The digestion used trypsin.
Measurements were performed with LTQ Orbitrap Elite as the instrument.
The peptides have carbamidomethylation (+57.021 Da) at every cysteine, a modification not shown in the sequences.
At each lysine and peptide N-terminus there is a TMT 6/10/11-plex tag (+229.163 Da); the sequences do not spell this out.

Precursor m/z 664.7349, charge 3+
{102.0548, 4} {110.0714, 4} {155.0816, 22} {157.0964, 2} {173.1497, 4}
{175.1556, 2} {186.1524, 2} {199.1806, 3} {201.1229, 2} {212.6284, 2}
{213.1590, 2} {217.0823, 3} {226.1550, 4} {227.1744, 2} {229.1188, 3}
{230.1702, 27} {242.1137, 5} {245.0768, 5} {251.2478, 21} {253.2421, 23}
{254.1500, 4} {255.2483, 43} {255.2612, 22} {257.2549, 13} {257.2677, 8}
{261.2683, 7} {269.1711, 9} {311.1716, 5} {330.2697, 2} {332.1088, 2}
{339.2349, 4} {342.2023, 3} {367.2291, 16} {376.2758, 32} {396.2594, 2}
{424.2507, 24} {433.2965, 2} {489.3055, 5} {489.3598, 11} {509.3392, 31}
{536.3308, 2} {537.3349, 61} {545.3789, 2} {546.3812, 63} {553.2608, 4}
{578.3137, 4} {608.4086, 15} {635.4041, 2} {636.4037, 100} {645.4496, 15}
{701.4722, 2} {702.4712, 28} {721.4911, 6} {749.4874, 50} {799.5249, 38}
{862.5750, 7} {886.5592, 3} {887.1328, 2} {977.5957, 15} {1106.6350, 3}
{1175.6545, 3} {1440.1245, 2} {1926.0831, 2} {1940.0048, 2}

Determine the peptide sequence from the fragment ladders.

Precursor (3+) at m/z 664.7349: neutral mass 1991.183 Da.

The y ions, taken from the C-terminus, build up from water plus a proton (19.018):
y1 376.2758: +357.2580 = K(+229.16)
y2 489.3598: +113.0840 = L/I
y3 546.3812: +57.0214 = G
y4 645.4496: +99.0684 = V
y5 702.4712: +57.0216 = G
y6 799.5249: +97.0537 = P
y7 886.5592: +87.0343 = S
Subtract the last y ion from the whole peptide (MH+): 1105.63 = an unread stretch

b ions read from the N-terminal end; the starting point is a proton (1.007):
b1 367.2291: +366.2218 = H with the terminal +229.16
b2 424.2507: +57.0216 = G
b3 537.3349: +113.0842 = L/I
b4 636.4037: +99.0688 = V
b5 749.4874: +113.0837 = L/I
b6 862.5750: +113.0876 = L/I
b7 977.5957: +115.0207 = D
b8 1106.6350: +129.0393 = E

With a calculated mass of 1991.182 Da, HGIVLIDESPGVGIK is the matched peptide. The mass differences alone cannot distinguish L from I.

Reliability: firm, 99%
Annotated peaks: 636.40 b4+; 546.38 y3+; 537.33 b3+; 749.49 b5+; 799.52 y6+; 376.28 y1+; 509.34 a3+; 702.47 y5+; 230.17 intact tag; 424.25 b2+; 155.08 int. PG; 367.23 b1+; 977.60 b7+; 645.45 y4+; 608.41 a4+; 489.36 y2+; 269.17 b3++; 862.58 b6+; 721.49 a5+; 311.17 int. PGVG; 245.08 int. DE; 242.11 int. SPG; 489.31 b7++; 254.15 int. PGV; 339.23 a1+; 102.05 imm. E; 110.07 imm. H; 229.12 int. ID; 199.18 int. LI-CO; 217.08 int. ES; 1106.64 b8+; 1175.65 b9-H2O+; 342.20 int. LID; 886.56 y7+; 157.10 int. GV; 332.11 int. DES; 213.16 int. IV; 396.26 a2+; 212.63 b2++; 201.12 int. ID-CO; 227.17 int. LI